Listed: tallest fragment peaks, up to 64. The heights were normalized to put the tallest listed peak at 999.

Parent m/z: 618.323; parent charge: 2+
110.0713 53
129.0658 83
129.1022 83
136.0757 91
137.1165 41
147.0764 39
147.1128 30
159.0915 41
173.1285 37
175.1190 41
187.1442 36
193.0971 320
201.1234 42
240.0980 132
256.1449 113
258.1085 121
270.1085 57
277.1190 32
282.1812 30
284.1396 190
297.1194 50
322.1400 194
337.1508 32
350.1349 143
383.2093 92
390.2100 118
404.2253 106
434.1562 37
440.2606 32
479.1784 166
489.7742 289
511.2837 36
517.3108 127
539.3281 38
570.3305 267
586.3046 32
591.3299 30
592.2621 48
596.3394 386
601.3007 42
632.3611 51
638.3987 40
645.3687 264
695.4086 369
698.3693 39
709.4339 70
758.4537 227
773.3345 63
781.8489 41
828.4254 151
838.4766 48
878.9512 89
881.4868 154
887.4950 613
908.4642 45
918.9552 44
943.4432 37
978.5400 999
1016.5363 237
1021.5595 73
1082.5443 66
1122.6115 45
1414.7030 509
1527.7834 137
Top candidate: EQPWVSVQPR(+10)
ID confidence: high
Lower-ranked matches: none in contention
Theoretical neutral mass: 1234.6334 Da
Backbone bonds with an ion: 5 of 9
Neutral mass: 1234.631 Da
Peak identities: 159.0915 [imm(W)], 240.0980 [b2-H2O], 258.1085 [b2], 282.1812 [y2], 337.1508 [b3-H2O], 383.2093 [internal-PWV], 489.7742 [y8²⁺], 596.3394 [y5], 695.4086 [y6], 881.4868 [y7], 978.5400 [y8]

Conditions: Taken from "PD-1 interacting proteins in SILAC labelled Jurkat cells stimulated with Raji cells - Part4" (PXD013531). The sample under study is from Homo sapiens. The study identifies proteins that interact with PD-1 in Jurkat T cells expressing Twin-Strep-tagged PD-1 after contact with SILAC heavy-labelled Raji B cells, expressing or lacking PD-L1, that present the superantigen SEE. Cells were analysed before stimulation and after 2 min of stimulation, in three independent replicates. Jurkat-PD-1-OST cells mixed with SILAC heavy (Lys8/Arg10) Raji cells plus SEE, lysed in n-dodecyl-β-maltoside, Strep-Tactin affinity purification, trypsin digestion; Orbitrap Fusion Lumos HCD data-dependent acquisition. Recorded for this sample: strain: Jurkat T cells with heavy-labelled Raji B cells; material: PD-1-OST affinity-purified complexes from cell lysate; extract: Strep-Tactin affinity purification. Cleavage enzyme: trypsin. The experiment used Orbitrap Fusion Lumos as its mass spectrometer. Charge deconvolution was applied to those fragments whose charge was readable.